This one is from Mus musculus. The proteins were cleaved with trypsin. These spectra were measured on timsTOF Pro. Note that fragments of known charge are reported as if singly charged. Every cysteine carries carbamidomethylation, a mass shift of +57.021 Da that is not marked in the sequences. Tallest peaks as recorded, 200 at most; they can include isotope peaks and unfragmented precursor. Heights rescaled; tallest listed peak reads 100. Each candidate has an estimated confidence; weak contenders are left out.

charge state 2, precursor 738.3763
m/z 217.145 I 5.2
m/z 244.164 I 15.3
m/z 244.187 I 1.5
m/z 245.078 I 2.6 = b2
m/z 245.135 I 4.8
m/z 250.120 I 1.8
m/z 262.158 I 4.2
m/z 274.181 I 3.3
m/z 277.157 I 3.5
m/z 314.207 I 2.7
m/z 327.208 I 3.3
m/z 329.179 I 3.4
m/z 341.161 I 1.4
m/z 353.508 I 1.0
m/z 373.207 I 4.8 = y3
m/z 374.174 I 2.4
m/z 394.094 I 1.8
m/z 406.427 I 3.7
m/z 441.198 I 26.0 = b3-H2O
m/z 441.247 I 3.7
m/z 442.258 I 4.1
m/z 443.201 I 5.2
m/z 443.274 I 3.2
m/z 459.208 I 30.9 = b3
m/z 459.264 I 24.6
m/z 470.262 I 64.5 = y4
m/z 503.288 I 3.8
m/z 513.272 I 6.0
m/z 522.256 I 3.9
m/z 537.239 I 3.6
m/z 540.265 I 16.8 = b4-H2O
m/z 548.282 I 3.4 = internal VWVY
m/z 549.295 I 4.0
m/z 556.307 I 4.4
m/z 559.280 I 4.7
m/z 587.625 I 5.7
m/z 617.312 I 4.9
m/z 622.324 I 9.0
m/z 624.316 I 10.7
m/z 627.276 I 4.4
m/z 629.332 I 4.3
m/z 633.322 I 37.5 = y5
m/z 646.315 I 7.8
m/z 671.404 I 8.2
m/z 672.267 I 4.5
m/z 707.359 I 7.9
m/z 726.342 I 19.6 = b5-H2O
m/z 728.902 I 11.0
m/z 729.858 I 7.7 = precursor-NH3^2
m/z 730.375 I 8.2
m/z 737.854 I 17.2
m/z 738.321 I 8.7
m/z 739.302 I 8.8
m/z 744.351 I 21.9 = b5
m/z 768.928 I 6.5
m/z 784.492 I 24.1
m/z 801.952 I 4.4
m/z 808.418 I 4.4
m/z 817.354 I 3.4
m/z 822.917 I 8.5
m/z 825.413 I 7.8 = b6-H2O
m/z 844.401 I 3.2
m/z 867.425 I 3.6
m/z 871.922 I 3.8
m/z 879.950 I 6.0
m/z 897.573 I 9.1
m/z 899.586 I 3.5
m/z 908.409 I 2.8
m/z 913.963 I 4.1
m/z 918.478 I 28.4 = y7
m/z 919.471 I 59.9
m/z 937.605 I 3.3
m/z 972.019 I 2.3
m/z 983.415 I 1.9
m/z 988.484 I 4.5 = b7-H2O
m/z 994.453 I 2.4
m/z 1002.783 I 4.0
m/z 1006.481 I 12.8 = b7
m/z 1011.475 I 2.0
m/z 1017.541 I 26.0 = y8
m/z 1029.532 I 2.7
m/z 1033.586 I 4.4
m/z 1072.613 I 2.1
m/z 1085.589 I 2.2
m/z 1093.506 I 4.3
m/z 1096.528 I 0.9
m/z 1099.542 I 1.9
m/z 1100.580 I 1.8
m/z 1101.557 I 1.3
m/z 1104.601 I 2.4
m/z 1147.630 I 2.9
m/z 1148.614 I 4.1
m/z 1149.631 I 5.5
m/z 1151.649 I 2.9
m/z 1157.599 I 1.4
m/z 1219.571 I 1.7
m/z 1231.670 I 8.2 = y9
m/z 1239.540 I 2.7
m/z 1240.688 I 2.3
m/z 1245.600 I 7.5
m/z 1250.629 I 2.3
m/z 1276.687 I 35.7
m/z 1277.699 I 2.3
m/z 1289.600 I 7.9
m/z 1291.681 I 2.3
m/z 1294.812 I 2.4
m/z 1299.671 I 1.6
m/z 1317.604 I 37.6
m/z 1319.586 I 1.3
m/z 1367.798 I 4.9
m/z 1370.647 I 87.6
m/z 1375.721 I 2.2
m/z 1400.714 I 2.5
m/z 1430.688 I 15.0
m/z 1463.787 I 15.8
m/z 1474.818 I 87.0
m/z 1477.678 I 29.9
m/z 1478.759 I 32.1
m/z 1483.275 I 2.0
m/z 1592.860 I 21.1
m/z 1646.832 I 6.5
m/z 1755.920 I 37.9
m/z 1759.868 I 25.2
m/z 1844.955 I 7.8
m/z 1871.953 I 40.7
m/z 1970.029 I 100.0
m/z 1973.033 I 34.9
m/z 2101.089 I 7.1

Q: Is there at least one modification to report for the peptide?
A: Modified: yes (hydroxyisobutyrylation on K3).

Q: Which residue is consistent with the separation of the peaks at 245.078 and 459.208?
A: They sit 214.130 apart, and that matches lysine (K) with hydroxyisobutyrylation (residue mass 214.132).

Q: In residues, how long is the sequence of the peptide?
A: 11 residues long.

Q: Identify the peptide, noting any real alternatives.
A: EDK(+86.04)VWVYPPEK - strong

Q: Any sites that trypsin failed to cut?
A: No.

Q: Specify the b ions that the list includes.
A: b2, b3, b5 and b7.

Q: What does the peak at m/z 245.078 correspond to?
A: m/z 245.078 corresponds to b2, i.e. the first 2 residues (ED), charge 1+.

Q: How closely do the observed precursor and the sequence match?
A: The m/z should be 738.3745 in theory, so the error is +2.5 ppm.